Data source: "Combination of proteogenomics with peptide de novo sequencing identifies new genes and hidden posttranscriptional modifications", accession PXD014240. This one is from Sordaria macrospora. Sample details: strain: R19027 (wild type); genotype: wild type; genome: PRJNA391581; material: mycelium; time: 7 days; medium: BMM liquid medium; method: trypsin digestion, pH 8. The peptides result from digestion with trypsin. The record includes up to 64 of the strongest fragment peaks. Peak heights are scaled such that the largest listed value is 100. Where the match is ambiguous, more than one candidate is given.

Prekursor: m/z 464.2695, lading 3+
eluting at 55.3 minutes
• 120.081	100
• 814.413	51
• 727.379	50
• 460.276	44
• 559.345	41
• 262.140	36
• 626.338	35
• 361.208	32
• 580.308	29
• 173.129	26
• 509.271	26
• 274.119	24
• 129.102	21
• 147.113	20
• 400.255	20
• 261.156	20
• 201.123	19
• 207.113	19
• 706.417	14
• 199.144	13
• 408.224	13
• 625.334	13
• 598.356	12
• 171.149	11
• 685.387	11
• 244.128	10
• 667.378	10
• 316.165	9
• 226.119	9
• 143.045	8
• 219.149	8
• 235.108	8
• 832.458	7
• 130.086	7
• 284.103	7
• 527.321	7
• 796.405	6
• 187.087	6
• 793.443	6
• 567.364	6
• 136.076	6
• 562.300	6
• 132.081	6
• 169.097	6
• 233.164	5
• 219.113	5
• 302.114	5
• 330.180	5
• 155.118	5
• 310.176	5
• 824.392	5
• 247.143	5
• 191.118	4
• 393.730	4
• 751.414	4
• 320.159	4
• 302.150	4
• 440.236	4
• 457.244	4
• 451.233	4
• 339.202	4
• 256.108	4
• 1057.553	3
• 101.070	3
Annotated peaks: y1 = 147.11, y2 = 262.14, y3 = 361.21, y4 = 460.28, y5 = 559.35, y6 = 706.42, y7 = 793.44, b2 = 244.13, b5 = 527.32, b6 = 598.36, b7 = 685.39, b8 = 832.46, y1-H2O = 129.10, y1-NH3 = 130.09, b2-H2O = 226.12, b3-H2O = 339.20, b7-H2O = 667.38, b8-NH3^2+ = 408.22, VV-CO internal = 171.15, VV internal = 199.14, SF-CO internal = 207.11, FV-CO internal = 219.15, SF internal = 235.11, FV internal = 247.14, imm(F) = 120.08
Proposed peptide: DKLLGASFVVVDK
Confidence in the match: 99%
Modified residues: none | Precursor mass error: -0.1 ppm | Explained intensity: 51% | Backbone bonds with an ion: 9 of 12 | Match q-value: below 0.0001 | From protein: Beta-lactamase-related domain-containing protein (SMACR_05655, A0A8S8ZLG5) | Taxon: Sordaria macrospora | Observed mass: 1389.787 Da